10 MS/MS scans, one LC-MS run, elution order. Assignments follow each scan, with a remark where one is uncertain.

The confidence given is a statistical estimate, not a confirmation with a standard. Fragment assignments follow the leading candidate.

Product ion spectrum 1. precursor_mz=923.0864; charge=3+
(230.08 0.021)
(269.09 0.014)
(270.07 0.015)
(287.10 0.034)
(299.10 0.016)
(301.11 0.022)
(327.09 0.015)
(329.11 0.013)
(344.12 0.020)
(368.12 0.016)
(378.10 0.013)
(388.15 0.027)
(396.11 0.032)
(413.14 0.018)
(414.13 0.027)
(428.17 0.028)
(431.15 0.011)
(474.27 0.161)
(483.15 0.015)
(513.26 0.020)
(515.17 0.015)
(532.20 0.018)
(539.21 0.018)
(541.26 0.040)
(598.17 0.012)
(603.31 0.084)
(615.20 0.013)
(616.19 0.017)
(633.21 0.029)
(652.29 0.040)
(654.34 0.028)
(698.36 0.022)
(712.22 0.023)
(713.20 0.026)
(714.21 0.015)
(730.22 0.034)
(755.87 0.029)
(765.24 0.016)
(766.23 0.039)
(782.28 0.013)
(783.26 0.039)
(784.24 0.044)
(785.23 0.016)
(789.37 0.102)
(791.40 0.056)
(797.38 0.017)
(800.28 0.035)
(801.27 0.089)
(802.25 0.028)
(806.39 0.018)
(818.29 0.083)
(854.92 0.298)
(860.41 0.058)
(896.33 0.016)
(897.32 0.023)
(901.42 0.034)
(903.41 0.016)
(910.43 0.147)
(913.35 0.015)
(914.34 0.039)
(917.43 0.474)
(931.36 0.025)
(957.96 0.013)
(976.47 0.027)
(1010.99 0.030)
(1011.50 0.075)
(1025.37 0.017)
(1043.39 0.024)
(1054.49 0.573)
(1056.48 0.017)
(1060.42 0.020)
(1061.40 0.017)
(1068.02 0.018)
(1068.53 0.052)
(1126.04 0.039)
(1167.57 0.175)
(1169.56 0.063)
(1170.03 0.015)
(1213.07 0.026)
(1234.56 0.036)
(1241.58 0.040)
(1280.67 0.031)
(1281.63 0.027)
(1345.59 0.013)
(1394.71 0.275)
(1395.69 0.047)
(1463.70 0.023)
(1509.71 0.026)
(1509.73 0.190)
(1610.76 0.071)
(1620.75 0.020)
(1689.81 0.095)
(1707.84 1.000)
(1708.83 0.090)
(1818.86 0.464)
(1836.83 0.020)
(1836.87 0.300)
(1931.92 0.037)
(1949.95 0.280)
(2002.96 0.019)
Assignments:
474.27,y4+
603.31,y5+ +E
789.37,y7+ +GE
860.41,y8+ +A
917.43,y9+ +G
1054.49,y10+ +H
1167.57,y11+ +I
1280.67,y12+ +I
1395.69,y13+ +N[+0.9840]
1509.73,y14+ +N
1836.87,y17+ +EPT
1949.95,y18+ +I
1010.99,y19++ +A
1068.02,y20++ +N
287.10,b3+ +NGD
344.12,b4+ +G
431.15,b5+ +S
633.21,b7+ +SD
818.29,b9+ +NA
931.36,b10+ +I
1060.42,b11+ +E
797.38,y15-NH3++
1689.81,y16-H2O+
1818.86,y17-H2O+
910.43,y17-NH3++
269.09,b3-H2O+
270.07,b3-NH3+
327.09,b4-NH3+
413.14,b5-H2O+
414.13,b5-NH3+
615.20,b7-H2O+
616.19,b7-NH3+
730.22,b8-NH3+
800.28,b9-H2O+
801.27,b9-NH3+
1043.39,b11-NH3+
230.08,internal DN
301.11,internal DNA
388.15,internal SDNA
541.26,internal PTNN[+0.9840]I
654.34,internal PTNN[+0.9840]II
Best hit: NGDGSSDNAIEPTNN[+0.9840]IIHGAGEEPTTR [75%] or NGDGSSDNAIEPTN[+0.9840]NIIHGAGEEPTTR [25%]

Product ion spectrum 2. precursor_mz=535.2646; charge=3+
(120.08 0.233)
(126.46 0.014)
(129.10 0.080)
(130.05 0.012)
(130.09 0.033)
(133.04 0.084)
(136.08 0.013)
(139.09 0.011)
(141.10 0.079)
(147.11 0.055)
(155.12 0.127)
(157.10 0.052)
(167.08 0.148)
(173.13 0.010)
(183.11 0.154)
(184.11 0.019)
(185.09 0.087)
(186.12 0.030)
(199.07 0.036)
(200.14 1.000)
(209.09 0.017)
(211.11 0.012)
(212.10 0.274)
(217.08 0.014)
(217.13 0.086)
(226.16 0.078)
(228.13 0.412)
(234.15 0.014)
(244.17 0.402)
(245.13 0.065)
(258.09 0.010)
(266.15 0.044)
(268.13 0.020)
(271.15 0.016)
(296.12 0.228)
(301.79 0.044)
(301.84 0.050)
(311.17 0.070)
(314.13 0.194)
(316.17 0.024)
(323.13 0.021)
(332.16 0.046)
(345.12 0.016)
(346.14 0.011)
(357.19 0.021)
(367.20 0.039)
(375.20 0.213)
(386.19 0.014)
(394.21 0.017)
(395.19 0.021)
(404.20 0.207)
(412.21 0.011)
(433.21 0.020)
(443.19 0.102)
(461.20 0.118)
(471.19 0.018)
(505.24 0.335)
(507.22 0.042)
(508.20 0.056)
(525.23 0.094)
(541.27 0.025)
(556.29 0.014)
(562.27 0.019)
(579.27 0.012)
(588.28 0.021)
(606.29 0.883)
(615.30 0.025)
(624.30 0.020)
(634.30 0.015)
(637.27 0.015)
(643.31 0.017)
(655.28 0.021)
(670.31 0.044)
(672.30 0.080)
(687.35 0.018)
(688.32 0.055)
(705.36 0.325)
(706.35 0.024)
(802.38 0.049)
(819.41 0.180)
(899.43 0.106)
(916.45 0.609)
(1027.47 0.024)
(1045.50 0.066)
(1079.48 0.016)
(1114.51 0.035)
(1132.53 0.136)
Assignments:
147.11,y1+ +K
244.17,y2+ +P
404.20,y3+ +C[+57.0215]
505.24,y4+ +T
606.29,y5+ +T
705.36,y6+ +V
819.41,y7+ +N
916.45,y8+ +P
1045.50,y9+ +E
1132.53,y10+ +S
228.13,b2+ +NI
375.20,b3+ +F
688.32,b6+ +PSE
899.43,b8+ +PN
129.10,y1-H2O+
130.09,y1-NH3+
226.16,y2-H2O+
588.28,y5-H2O+
687.35,y6-H2O+
802.38,y7-NH3+
1114.51,y10-H2O+
211.11,b2-NH3+
357.19,b3-H2O+
670.31,b6-H2O+
200.14,a2+
157.10,internal PS-CO
167.08,internal PS-H2O
184.11,internal PN-CO
185.09,internal PS
199.07,internal SE-H2O
212.10,internal PN
217.08,internal SE
217.13,internal FP-CO
245.13,internal FP
258.09,internal C[+57.0215]P
296.12,internal PSE-H2O
311.17,internal PNV
314.13,internal PSE
332.16,internal FPS
461.20,internal FPSE
525.23,internal PSEPN
624.30,internal PSEPNV
120.08,imm(F)
133.04,imm(C(cam))
Best hit: NIFPSEPNVTTC[+57.0215]PK [99%]

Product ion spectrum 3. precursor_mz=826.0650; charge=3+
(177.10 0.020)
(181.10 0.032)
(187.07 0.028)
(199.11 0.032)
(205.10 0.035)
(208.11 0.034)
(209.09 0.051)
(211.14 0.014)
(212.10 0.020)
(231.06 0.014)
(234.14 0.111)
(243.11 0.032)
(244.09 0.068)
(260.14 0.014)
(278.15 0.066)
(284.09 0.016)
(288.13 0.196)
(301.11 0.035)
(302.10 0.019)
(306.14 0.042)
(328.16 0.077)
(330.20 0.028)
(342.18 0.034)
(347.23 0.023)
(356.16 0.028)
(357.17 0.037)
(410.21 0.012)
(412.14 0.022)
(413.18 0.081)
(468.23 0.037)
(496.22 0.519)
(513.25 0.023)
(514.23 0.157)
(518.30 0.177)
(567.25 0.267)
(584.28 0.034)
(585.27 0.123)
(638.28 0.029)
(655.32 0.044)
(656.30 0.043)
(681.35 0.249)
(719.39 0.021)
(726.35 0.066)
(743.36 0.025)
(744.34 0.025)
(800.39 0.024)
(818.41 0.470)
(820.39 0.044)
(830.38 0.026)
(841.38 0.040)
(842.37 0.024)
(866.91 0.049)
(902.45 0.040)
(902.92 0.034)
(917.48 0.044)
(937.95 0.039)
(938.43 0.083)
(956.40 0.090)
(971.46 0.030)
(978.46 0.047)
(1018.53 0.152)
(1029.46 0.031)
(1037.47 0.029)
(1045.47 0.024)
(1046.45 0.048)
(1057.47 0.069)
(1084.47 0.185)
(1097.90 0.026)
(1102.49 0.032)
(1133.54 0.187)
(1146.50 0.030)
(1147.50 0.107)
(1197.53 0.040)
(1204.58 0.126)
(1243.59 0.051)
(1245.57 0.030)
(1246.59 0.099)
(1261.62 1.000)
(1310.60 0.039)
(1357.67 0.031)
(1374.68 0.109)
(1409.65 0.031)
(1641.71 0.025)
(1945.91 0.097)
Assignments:
234.14,y2+ +SK
347.23,y3+ +L
518.30,y5+ +GN
681.35,y6+ +Y
818.41,y7+ +H
917.48,y8+ +V
1018.53,y9+ +T
1133.54,y10+ +D
1204.58,y11+ +A
1261.62,y12+ +G
1374.68,y13+ +L
866.91,y16++ +N[+0.9840]DQ
902.45,y17++ +A
937.95,y18++ +A
1945.91,y19+ +A
1102.49,b11+
330.20,y3-NH3+
800.39,y7-H2O+
1243.59,y12-H2O+
1357.67,y13-NH3+
743.36,y14-NH3++
208.11,b2-H2O+
209.09,b2-NH3+
356.16,b3-NH3+
413.18,b4-NH3+
513.25,b5-H2O+
514.23,b5-NH3+
584.28,b6-H2O+
585.27,b6-NH3+
655.32,b7-H2O+
656.30,b7-NH3+
726.35,b8-H2O+
841.38,b9-H2O+
842.37,b9-NH3+
956.40,b10-H2O+
1084.47,b11-H2O+
1197.53,b12-H2O+
1641.71,b17-NH3+
820.39,precursor-NH3+++
177.10,internal FG-CO
187.07,internal AN[+0.9840]
205.10,internal FG
231.06,internal N[+0.9840]D
244.09,internal DQ
288.13,internal FGT-H2O
302.10,internal AN[+0.9840]D
306.14,internal FGT
357.17,internal DQL
Best hit: QPFGTAAAN[+0.9840]DQLGADTVHYGNLSK [95%]

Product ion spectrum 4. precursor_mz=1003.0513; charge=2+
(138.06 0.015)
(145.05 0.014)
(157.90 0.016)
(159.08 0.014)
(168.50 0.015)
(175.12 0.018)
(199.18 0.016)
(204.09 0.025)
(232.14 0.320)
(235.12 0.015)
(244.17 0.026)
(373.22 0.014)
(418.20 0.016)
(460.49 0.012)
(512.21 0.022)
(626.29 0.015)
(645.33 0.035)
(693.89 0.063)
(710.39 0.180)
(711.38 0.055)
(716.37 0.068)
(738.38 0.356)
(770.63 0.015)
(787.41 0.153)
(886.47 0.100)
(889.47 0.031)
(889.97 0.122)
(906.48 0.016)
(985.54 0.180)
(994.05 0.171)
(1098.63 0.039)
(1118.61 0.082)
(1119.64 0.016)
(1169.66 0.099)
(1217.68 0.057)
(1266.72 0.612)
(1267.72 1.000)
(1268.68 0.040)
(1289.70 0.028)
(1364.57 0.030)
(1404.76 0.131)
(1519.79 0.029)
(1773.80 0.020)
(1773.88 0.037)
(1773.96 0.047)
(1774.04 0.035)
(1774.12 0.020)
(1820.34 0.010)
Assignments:
175.12,y1+ +R
232.14,y2+ +G
418.20,y4+ +AD
645.33,y7+ +GGI
716.37,y8+ +A
787.41,y9+ +A
886.47,y10+ +V
985.54,y11+ +V
1098.63,y12+ +L
1169.66,y13+ +A
1266.72,y14+ +P
889.47,y19++
738.38,b7+
906.48,b9+ +PA
1118.61,b11+ +LV
1217.68,b12+ +V
199.18,a2+
159.08,internal GT
235.12,internal HP
889.97,y19++ isotope
1267.72,y14+ isotope
Best hit: LLGTTDHPALVVAAGGIADGR via the M+1 peak [99%]

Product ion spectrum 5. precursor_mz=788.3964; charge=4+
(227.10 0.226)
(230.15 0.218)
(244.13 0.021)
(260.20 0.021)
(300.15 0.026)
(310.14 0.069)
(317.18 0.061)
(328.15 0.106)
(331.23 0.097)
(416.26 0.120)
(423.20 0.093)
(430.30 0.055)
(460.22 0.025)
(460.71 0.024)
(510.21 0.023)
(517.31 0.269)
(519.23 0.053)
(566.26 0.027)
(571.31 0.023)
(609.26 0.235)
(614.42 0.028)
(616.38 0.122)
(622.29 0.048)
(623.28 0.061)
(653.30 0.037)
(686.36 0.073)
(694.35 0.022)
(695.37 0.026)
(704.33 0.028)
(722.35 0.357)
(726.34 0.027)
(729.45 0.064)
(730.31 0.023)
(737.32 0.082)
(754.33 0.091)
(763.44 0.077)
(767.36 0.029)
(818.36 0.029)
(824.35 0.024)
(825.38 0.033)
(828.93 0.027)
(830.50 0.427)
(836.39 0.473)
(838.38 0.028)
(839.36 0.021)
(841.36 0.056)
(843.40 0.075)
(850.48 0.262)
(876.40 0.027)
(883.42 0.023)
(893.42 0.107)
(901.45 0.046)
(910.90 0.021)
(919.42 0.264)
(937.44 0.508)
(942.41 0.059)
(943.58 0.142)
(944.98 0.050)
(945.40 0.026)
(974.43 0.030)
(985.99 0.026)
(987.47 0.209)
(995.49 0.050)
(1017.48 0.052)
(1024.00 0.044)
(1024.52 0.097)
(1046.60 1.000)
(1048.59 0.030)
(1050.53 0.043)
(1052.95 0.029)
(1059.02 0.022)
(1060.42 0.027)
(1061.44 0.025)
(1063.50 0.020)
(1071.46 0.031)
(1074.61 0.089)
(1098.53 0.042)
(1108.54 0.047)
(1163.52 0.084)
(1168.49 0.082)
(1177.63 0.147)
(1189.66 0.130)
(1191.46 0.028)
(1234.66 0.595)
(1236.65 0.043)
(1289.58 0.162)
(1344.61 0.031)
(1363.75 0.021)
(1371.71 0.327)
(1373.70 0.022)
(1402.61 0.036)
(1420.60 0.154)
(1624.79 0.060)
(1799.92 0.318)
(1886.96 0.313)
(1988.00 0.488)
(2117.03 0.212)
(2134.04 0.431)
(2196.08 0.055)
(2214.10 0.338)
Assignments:
416.26,y4+
517.31,y5+ +T
616.38,y6+ +V
763.44,y7+ +F
850.48,y8+ +S
1046.60,y10+ +PV
1177.63,y11+ +M
1234.66,y12+ +G
1371.71,y13+ +H
686.36,y13++
1799.92,y18+
1886.96,y19+ +S
1988.00,y20+ +T
2117.03,y21+ +E
1059.02,y21++
2214.10,y22+ +P
423.20,b4+
609.26,b6+ +AD
722.35,b7+ +I
836.39,b8+ +N
937.44,b9+ +T
1163.52,b11+ +PE
987.47,b20++
1052.95,b21++ +M
985.99,y20-NH3++
2196.08,y22-H2O+
1098.53,y22-H2O++
704.33,b7-H2O+
919.42,b9-H2O+
460.22,b9-H2O++
460.71,b9-NH3++
1017.48,b10-NH3+
694.35,a7+
227.10,internal PE
300.15,internal ADI
310.14,internal TPE-H2O
328.15,internal TPE
Best hit: VDAHADINTPETSGSGNIHGMPVSFVTGLAR [90%]

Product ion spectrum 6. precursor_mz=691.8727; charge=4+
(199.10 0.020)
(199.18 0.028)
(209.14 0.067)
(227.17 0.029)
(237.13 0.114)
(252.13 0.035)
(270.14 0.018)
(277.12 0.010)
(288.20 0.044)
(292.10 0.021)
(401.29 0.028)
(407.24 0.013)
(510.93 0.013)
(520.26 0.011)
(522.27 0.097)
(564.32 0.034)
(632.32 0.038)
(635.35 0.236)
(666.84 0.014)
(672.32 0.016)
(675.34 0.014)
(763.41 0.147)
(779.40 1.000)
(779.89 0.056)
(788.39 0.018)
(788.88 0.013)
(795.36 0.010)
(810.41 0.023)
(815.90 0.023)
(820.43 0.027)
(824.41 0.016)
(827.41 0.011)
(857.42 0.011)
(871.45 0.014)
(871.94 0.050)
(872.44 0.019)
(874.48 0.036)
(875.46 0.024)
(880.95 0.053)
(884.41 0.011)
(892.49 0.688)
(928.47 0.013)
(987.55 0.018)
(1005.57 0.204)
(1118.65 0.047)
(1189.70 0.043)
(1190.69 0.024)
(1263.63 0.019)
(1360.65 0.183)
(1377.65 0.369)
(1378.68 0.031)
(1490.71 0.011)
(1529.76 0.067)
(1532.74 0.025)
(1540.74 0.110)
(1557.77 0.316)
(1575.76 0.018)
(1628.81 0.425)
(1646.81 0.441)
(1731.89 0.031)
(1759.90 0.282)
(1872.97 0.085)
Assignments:
288.20,y2+ +LR
401.29,y3+ +L
564.32,y4+ +M[+31.9898]
779.40,y7+ +SGA
892.49,y8+ +L
1005.57,y9+ +L
1118.65,y10+ +L
1189.70,y11+ +A
237.13,b2+ +HV
407.24,b4+ +GL
522.27,b5+ +D
635.35,b6+ +I
763.41,b7+ +Q
820.43,b8+ +G
1263.63,b12+
632.32,b12++
1575.76,b15+ +NPT
788.39,b15++
1646.81,b16+ +A
1759.90,b17+ +L
1872.97,b18+ +L
675.34,y6-NH3+
874.48,y8-H2O+
875.46,y8-NH3+
987.55,y9-H2O+
1360.65,b13-NH3+
1557.77,b15-H2O+
779.89,b15-NH3++
1628.81,b16-H2O+
871.45,b17-H2O++
871.94,b17-NH3++
928.47,b18-NH3++
209.14,a2+
1731.89,a17+
199.18,internal LL-CO
227.17,internal LL
252.13,internal PTA-H2O
270.14,internal PTA
277.12,internal M[+31.9898]L
292.10,internal GAM[+31.9898]
Best hit: HVGLDIQGKDEANPTALLLSGAM[+31.9898]LLR [90%]

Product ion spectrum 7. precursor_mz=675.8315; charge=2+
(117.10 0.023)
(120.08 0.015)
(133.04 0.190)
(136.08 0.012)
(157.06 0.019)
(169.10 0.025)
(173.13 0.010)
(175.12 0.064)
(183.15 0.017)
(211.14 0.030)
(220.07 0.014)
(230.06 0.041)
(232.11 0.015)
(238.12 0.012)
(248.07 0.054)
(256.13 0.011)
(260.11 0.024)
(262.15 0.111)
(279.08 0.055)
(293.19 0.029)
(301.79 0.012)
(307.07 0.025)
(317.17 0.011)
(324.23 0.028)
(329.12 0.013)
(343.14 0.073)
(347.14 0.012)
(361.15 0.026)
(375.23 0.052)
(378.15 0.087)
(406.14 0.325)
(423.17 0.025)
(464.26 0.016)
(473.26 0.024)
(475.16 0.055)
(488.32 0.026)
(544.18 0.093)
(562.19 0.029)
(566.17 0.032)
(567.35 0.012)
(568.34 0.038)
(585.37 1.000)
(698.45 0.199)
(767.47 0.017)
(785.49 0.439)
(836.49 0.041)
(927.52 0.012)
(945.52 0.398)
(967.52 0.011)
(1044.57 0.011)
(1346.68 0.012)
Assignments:
175.12,y1+ +R
262.15,y2+ +S
375.23,y3+ +L
488.32,y4+ +L
585.37,y5+ +P
293.19,y5++
698.45,y6+ +L
785.49,y7+ +S
945.52,y8+ +C[+57.0215]
473.26,y8++
307.07,b2+ +C[+39.9949]Y
406.14,b3+ +V
566.17,b4+ +C[+57.0215]
568.34,y5-NH3+
767.47,y7-H2O+
464.26,y8-H2O++
279.08,a2+
378.15,a3+
183.15,internal LP-CO
211.14,internal LP
220.07,internal C[+57.0215]S-CO
230.06,internal C[+57.0215]S-H2O
232.11,internal VC[+57.0215]-CO
248.07,internal C[+57.0215]S
260.11,internal VC[+57.0215]
324.23,internal LPL
329.12,internal VC[+57.0215]S-H2O
343.14,internal C[+57.0215]SL-H2O
347.14,internal VC[+57.0215]S
361.15,internal C[+57.0215]SL
423.17,internal YVC[+57.0215]
133.04,imm(C(cam))
136.08,imm(Y)
Best hit: C[+39.9949]YVC[+57.0215]SLPLLSR [75%]

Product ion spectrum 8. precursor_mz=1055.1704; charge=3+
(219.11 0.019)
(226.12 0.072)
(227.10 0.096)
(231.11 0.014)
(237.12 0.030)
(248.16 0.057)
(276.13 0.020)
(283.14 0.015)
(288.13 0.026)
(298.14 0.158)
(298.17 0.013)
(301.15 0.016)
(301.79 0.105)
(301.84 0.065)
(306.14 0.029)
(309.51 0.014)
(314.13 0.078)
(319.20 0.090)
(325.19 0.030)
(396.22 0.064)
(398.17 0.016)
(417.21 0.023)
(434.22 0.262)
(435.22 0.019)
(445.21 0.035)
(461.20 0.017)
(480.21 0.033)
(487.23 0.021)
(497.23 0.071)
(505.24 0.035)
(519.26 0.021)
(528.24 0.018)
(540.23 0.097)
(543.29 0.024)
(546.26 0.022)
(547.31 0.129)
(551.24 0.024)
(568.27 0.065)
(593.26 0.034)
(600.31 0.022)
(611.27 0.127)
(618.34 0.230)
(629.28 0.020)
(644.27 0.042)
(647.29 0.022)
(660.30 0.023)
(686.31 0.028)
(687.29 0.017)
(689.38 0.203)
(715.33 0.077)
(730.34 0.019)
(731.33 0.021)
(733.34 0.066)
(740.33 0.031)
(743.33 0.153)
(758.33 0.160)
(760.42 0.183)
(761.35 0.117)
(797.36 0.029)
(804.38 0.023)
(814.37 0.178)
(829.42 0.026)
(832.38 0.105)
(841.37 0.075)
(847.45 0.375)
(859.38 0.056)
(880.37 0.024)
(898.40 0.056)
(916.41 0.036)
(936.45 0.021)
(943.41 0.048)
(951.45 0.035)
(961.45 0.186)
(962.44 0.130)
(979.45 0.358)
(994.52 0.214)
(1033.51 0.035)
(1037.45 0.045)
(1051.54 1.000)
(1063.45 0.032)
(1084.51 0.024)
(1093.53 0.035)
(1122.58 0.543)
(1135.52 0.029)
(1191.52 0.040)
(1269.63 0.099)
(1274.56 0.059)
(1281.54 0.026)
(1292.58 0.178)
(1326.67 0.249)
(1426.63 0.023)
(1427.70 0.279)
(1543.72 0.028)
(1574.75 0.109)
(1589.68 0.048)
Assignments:
248.16,y2+ +TK
319.20,y3+ +A
434.22,y4+ +D
547.31,y5+ +I
618.34,y6+ +A
689.38,y7+ +A
760.42,y8+ +A
847.45,y9+ +S
994.52,y10+ +F
1051.54,y11+ +G
1122.58,y12+ +A
1269.63,y13+ +F
1326.67,y14+ +G
1427.70,y15+ +T
936.45,y19++
761.35,b7+
832.38,b8+ +A
979.45,b9+ +F
1191.52,b11+ +PD
1292.58,b12+ +T
1084.51,y22-NH3++
644.27,b6-H2O+
743.33,b7-H2O+
814.37,b8-H2O+
961.45,b9-H2O+
962.44,b9-NH3+
1274.56,b12-H2O+
237.12,a2+
804.38,a8+
951.45,a9+
219.11,internal AF
226.12,internal PQ
227.10,internal PE
276.13,internal GFA
283.14,internal GPQ
288.13,internal FTG-H2O
298.14,internal PEA
301.15,internal SAAA
306.14,internal FTG
314.13,internal PDT
325.19,internal PQV
396.22,internal PQVA
398.17,internal N[+0.9840]GPQ
445.21,internal PEAF
461.20,internal FPDT
540.23,internal PDTPE
543.29,internal PQVAF
546.26,internal PEAFT
Best hit: TYN[+0.9840]GPQVAFPDTPEAFTGFAGFSAAAIDATK [85%] or TYNGPQ[+0.9840]VAFPDTPEAFTGFAGFSAAAIDATK [10%]

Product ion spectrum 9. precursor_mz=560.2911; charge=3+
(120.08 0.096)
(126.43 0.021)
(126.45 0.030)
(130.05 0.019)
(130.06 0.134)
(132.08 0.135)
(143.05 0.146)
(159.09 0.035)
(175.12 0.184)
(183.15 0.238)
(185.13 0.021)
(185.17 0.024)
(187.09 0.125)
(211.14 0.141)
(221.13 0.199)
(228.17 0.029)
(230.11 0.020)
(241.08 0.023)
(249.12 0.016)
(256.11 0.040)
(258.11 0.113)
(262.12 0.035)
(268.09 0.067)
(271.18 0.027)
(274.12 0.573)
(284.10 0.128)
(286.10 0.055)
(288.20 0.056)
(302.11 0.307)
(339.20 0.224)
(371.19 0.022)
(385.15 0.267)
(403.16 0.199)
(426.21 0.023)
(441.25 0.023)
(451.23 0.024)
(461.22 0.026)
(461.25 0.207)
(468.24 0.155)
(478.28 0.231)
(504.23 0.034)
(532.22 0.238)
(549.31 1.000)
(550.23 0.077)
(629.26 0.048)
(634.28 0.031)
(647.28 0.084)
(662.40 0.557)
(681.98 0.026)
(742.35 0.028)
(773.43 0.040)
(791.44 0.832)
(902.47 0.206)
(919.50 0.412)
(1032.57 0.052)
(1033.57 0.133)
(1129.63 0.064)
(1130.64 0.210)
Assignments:
175.12,y1+ +R
288.20,y2+ +L
478.28,y3+ +W[+3.9949]
549.31,y4+ +A
662.40,y5+ +I
791.44,y6+ +E
919.50,y7+ +Q
1129.63,y9+ +PL
302.11,b2+ +DW
403.16,b3+ +T
550.23,b4+ +F
647.28,b5+ +P
271.18,y2-NH3+
461.25,y3-NH3+
773.43,y6-H2O+
902.47,y7-NH3+
284.10,b2-H2O+
385.15,b3-H2O+
532.22,b4-H2O+
629.26,b5-H2O+
742.35,b6-H2O+
274.12,a2+
183.15,internal PL-CO
185.13,internal IA
211.14,internal PL
221.13,internal TF-CO
230.11,internal QE-CO
249.12,internal TF
258.11,internal QE
262.12,internal AW[+3.9949]
339.20,internal PLQ
468.24,internal PLQE
120.08,imm(F)
159.09,imm(W)
Best hit: DWTFPLQEIAW[+3.9949]LR [90%]

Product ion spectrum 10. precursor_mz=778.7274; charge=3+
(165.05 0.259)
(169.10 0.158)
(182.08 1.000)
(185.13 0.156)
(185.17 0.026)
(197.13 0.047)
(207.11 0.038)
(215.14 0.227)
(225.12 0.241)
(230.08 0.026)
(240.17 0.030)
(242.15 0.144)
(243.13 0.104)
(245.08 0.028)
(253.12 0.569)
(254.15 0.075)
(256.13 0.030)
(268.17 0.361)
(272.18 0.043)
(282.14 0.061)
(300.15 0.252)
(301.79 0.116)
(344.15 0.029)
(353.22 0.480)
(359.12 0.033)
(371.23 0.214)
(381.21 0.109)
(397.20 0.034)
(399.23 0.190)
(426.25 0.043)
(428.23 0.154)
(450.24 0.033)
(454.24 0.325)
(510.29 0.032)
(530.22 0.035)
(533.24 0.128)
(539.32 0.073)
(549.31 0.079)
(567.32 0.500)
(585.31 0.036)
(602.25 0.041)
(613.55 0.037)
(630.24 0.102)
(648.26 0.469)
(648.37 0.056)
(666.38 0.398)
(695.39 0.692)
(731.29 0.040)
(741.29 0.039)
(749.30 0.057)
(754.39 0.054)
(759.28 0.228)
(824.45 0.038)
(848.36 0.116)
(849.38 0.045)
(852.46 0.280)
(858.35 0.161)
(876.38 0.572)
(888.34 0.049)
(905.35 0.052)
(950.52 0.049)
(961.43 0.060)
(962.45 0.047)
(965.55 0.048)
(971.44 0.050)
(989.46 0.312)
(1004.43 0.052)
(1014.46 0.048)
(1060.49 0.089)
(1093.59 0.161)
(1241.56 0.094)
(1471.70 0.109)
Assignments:
182.08,y1+ +Y
253.12,y2+ +A
1241.56,y11+
243.13,b2+ +EL
300.15,b3+ +G
399.23,b4+ +V
567.32,b6+ +PA
666.38,b7+ +V
852.46,b8+ +W
965.55,b9+ +L
1093.59,b10+ +Q
225.12,b2-H2O+
282.14,b3-H2O+
381.21,b4-H2O+
549.31,b6-H2O+
648.37,b7-H2O+
215.14,a2+
371.23,a4+
254.15,internal GVP
256.13,internal PGT
268.17,internal VPA
359.12,internal NDE
428.23,internal WLQ
454.24,internal PAVW
533.24,internal PGTYN
648.26,internal PGTYND
695.39,internal PAVWLQ
Best hit: ELGVPAVWLQPGTYNDEVLAY [99%]

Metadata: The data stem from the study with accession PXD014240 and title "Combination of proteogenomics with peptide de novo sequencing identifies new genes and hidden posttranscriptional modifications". The origin of the sample is Sordaria macrospora. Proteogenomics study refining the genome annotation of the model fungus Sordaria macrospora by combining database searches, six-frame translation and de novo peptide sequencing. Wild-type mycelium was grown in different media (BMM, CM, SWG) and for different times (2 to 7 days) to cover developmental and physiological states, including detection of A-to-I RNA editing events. Experimental condition: strain: R19027 (wild type); genotype: wild type; genome: PRJNA391581; material: mycelium; time: 7 days; medium: BMM liquid medium; method: trypsin digestion, pH 8. Protein cleavage by trypsin.